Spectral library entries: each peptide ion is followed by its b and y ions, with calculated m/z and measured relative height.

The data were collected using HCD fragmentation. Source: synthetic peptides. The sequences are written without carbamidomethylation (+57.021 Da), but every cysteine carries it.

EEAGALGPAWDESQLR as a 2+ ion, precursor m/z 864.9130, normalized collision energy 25
175.12  5 <y1+>
259.09  7 <b2+>
288.20  3 <y2+>
330.13  6 <b3+>
387.15  5 <b4+>
416.26  2 <y3+>
458.19  23 <b5+>
503.29  6 <y4+>
551.27  10 <y9++>
571.27  22 <b6+>
579.78  11 <y10++>
628.29  15 <b7+>
632.34  7 <y5+>
636.32  13 <y11++>
671.84  3 <y12++>
700.35  5 <y13++>
725.35  1 <b8+>
735.87  14 <y14++>
747.36  17 <y6+>
796.38  4 <b9+>
800.39  1 <y15++>
933.44  14 <y7+>
982.46  2 <b10+>
1004.48  3 <y8+>
1097.49  1 <b11+>
1101.53  60 <y9+>
1158.55  100 <y10+>
1226.53  1 <b12+>
1271.64  28 <y11+>
1342.68  4 <y12+>
1399.70  4 <y13+>
1470.73  2 <y14+>
1554.71  1 <b15+>

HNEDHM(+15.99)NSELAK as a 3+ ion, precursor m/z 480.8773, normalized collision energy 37
147.11  100 <y1+>
218.15  49 <y2+>
252.11  38 <b2+>
317.12  59 <b5++>
331.23  23 <y3+>
381.15  6 <b3+>
390.64  16 <b6++>
447.66  24 <b7++>
460.28  4 <y4+>
473.23  3 <y8++>
491.18  25 <b8++>
496.18  85 <b4+>
547.31  17 <y5+>
555.70  34 <b9++>
633.24  33 <b5+>
661.35  28 <y6+>

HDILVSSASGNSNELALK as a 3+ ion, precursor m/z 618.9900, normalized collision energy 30
127.05  6 <b2++>
147.11  82 <y1+>
240.13  7 <b4++>
253.09  19 <b2+>
260.20  63 <y2+>
331.23  65 <y3+>
344.21  5 <y6++>
366.18  17 <b3+>
387.72  7 <y7++>
444.32  41 <y4+>
444.74  8 <y8++>
455.74  14 <b9++>
473.25  4 <y9++>
516.77  11 <y10++>
552.29  12 <y11++>
573.36  34 <y5+>
578.33  5 <b5+>
584.78  9 <b12++>
639.32  5 <y13++>
687.40  73 <y6+>
706.33  39 <b14++>
774.44  100 <y7+>
823.43  18 <b8+>
888.48  54 <y8+>
910.46  12 <b9+>
945.50  67 <y9+>
967.48  12 <b10+>
1032.53  27 <y10+>

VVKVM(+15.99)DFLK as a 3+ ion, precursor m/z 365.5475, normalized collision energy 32
147.11  100 <y1+>
199.14  9 <b2+>
260.20  39 <y2+>
327.24  13 <b3+>
407.27  49 <y3+>
448.75  58 <y7++>
498.28  19 <y8++>
522.29  25 <y4+>
669.33  36 <y5+>
688.37  4 <b6+>
768.40  84 <y6+>
896.49  11 <y7+>

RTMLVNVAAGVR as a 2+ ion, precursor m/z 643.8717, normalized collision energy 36
175.12  100 <y1+>
331.21  4 <y3+>
407.73  6 <b7++>
443.25  7 <b8++>
473.28  17 <y5+>
502.28  5 <b4+>
572.35  6 <y6+>
601.35  15 <b5+>
686.39  29 <y7+>
715.39  38 <b6+>
785.46  28 <y8+>
814.46  21 <b7+>
885.50  27 <b8+>
898.55  24 <y9+>
956.53  20 <b9+>
1013.56  35 <b10+>
1029.59  36 <y10+>
1112.62  22 <b11+>
1130.64  58 <y11+>

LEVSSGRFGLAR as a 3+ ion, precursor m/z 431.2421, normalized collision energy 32
175.12  10 <y1+>
243.13  18 <b2+>
246.16  1 <y2+>
282.17  1 <y5++>
388.73  2 <y7++>
416.26  1 <y4+>
432.25  6 <y8++>
475.76  35 <y9++>
525.30  100 <y10++>
563.33  4 <y5+>
589.82  50 <y11++>
933.48  4 <b9+>

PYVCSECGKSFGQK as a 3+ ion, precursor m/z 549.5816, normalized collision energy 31
147.11  57 <y1+>
240.13  17 <y4++>
261.12  56 <b2+>
332.19  9 <y3+>
360.19  10 <b3+>
456.22  14 <y8++>
479.26  7 <y4+>
520.22  10 <b4+>
564.26  17 <y10++>
566.29  22 <y5+>
644.28  75 <y11++>
693.81  100 <y12++>
775.34  60 <y13++>
911.44  13 <y8+>
1127.52  24 <y10+>
1287.55  12 <y11+>

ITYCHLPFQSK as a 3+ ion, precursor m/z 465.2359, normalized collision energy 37
147.11  38 <y1+>
215.14  15 <b2+>
234.14  30 <y2+>
255.14  4 <y4++>
303.67  4 <y5++>
338.15  1 <b5++>
362.20  18 <y3+>
428.74  6 <y7++>
508.75  7 <y8++>
509.27  20 <y4+>
606.32  100 <y5+>
640.81  2 <y10++>
675.29  18 <b5+>
719.41  20 <y6+>
856.47  8 <y7+>
1016.50  4 <y8+>

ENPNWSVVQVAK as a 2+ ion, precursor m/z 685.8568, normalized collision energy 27
147.11  4 <y1+>
218.15  7 <y2+>
244.09  10 <b2+>
317.22  5 <y3+>
341.15  1 <b3+>
445.28  8 <y4+>
455.19  2 <b4+>
458.77  1 <y8++>
515.79  1 <y9++>
544.35  12 <y5+>
564.31  100 <y10++>
621.34  2 <y11++>
641.27  3 <b5+>
643.41  9 <y6+>
728.30  1 <b6+>
730.45  38 <y7+>
827.37  1 <b7+>
916.53  22 <y8+>
1030.57  8 <y9+>
1054.50  1 <b9+>
1127.62  20 <y10+>
1153.56  1 <b10+>
1224.60  1 <b11+>

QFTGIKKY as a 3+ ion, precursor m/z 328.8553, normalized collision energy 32
182.08  38 <y1+>
276.18  12 <y4++>
304.69  58 <y5++>
310.18  100 <y2+>
355.22  37 <y6++>
402.24  9 <b7++>
434.20  2 <b4+>
438.27  86 <y3+>
551.36  12 <y4+>
608.38  28 <y5+>
709.42  10 <y6+>

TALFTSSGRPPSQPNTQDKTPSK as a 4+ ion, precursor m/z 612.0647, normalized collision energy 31
147.11  34 <y1+>
173.09  100 <b2+>
234.14  8 <y2+>
286.18  33 <b3+>
331.20  45 <y3+>
432.25  15 <y4+>
433.24  6 <b4+>
452.74  4 <y8++>
558.29  41 <y10++>
558.30  41 <b11++>
560.34  6 <y5+>
608.98  4 <y17+++>
637.99  21 <y18+++>
671.67  11 <y19+++>
672.00  14 <b19+++>
675.37  10 <y6+>
762.89  14 <y14++>
803.43  7 <y7+>
869.45  22 <y16++>
904.47  16 <y8+>
912.96  18 <y17++>
956.48  43 <y18++>
1007.00  32 <y19++>
1007.50  29 <b19++>
1018.52  7 <y9+>
1115.57  19 <y10+>
1115.58  19 <b11+>

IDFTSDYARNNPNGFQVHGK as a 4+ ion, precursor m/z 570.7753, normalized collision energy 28
147.11  14 <y1+>
204.13  16 <y2+>
229.12  95 <b2+>
341.19  25 <y3+>
376.19  13 <b3+>
386.71  9 <y7++>
440.26  8 <y4+>
477.23  6 <b4+>
492.26  55 <y9++>
549.28  11 <y10++>
568.32  16 <y5+>
592.27  6 <b10++>
601.96  18 <y16+++>
635.64  31 <y17+++>
649.29  6 <b11++>
684.35  27 <y12++>
684.66  47 <y18+++>
712.00  17 <b19+++>
715.39  13 <y6+>
719.87  43 <y13++>
723.00  26 <y19+++>
772.41  33 <y7+>
783.35  7 <b14++>
801.40  30 <y14++>
858.91  35 <y15++>
886.45  12 <y8+>
902.43  100 <y16++>
952.95  61 <y17++>
983.51  10 <y9+>

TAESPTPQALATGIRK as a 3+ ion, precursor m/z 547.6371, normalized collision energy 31
147.11  15 <y1+>
173.09  69 <b2+>
302.13  17 <b3+>
303.21  3 <y2+>
379.75  2 <y7++>
389.17  8 <b4+>
473.32  7 <y4+>
479.30  2 <y9++>
527.82  100 <y10++>
574.37  12 <y5+>
578.35  12 <y11++>
626.87  68 <y12++>
645.40  18 <y6+>
670.39  55 <y13++>
734.91  33 <y14++>
758.49  12 <y7+>
770.43  7 <y15++>
829.53  13 <y8+>
957.58  3 <y9+>
996.50  2 <b10+>
1054.64  22 <y10+>